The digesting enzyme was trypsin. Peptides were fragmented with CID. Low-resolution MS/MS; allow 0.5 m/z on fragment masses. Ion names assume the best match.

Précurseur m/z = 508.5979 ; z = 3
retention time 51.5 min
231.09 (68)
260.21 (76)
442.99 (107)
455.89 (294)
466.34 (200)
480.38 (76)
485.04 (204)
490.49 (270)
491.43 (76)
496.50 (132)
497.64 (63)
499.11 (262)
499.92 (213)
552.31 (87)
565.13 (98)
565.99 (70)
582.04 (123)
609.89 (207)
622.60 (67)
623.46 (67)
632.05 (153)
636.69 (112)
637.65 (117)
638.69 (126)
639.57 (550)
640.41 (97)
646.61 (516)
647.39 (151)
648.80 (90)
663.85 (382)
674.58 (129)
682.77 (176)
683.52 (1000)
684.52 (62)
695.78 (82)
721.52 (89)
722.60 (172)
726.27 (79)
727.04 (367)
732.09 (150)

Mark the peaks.
466.34 y7^2+
552.31 y9^2+ +GD
609.89 y10^2+ +D
683.52 y11^2+ +F
727.04 y12^2+ +S
485.04 y12^3+

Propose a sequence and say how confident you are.
ASFDGDK(+8)K(+8)DFLEK(+8), very high